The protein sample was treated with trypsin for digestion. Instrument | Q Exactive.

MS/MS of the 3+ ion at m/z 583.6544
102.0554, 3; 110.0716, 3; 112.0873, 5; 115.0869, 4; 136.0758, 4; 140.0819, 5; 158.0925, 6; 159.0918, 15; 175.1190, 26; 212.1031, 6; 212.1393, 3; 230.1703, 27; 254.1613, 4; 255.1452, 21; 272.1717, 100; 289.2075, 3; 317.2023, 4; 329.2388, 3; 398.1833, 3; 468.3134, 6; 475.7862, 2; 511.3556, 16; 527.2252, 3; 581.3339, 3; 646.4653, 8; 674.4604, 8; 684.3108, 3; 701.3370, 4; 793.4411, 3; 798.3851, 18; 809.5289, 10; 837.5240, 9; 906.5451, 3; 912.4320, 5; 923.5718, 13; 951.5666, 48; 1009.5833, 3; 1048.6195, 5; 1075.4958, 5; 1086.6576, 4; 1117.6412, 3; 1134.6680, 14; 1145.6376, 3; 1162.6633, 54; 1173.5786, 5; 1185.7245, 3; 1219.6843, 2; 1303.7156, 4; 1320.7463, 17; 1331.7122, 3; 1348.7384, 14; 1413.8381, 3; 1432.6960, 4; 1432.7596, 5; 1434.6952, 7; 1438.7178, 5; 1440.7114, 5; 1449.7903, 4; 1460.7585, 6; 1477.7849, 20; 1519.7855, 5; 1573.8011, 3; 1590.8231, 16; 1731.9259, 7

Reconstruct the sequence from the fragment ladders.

The neutral mass is 1747.941 Da for the 3+ precursor at m/z 583.6544.

Series: y; read from: C-terminus; start: water plus a proton (19.018):
y1 175.1190: +156.1012 = R
y2 272.1717: +97.0527 = P
y ion 701.3370: +429.1653 = a gap that this step does not resolve
y ion 798.3851: +97.0481 = P
y ion 912.4320: +114.0469 = N
y ion 1075.4958: +163.0638 = Y
y ion 1432.7596: +357.2638 = K(+229.16)
Last y ion to MH+: 316.19 = S with the terminal +229.16

b series read N-terminus first; origin at a proton (1.007):
b1 317.2023: +316.1950 = S with the terminal +229.16
b2 674.4604: +357.2581 = K(+229.16)
b3 837.5240: +163.0636 = Y
b4 951.5666: +114.0426 = N
b5 1048.6195: +97.0529 = P
b6 1162.6633: +114.0438 = N
b7 1348.7384: +186.0751 = W
b8 1477.7849: +129.0465 = E
Delta mass, final b ion to full peptide (MH+ minus water): 253.15 = tentatively P + R, order unknown

The peptide (+229.16)-SK(+229.16)YNPNWEPR is the match, with a theoretical mass of 1747.941 Da.

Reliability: secure
Matched peaks: {"imm. E": 102.06, "imm. R-NH3": 112.09, "imm. Y": 136.08, "y1-NH3": 158.09, "imm. W": 159.09, "y1": 175.12, "internal-NP": 212.10, "cleaved tag": 230.17, "y2-H2O": 254.16, "y2-NH3": 255.15, "y2": 272.17, "a1": 289.21, "b1": 317.20, "internal-PNW": 398.18, "internal-PNWE": 527.23, "a2": 646.47, "b2": 674.46, "y5-NH3": 684.31, "y5": 701.34, "y6": 798.39, "a3": 809.53, "b3": 837.52, "y7": 912.43, "a4": 923.57, "b4": 951.57, "b5": 1048.62, "y8": 1075.50, "a6": 1134.67, "b6-NH3": 1145.64, "b6": 1162.66, "a7": 1320.75, "b7-NH3": 1331.71, "b7": 1348.74, "y9": 1432.76, "a8": 1449.79, "b8-NH3": 1460.76, "b8": 1477.78}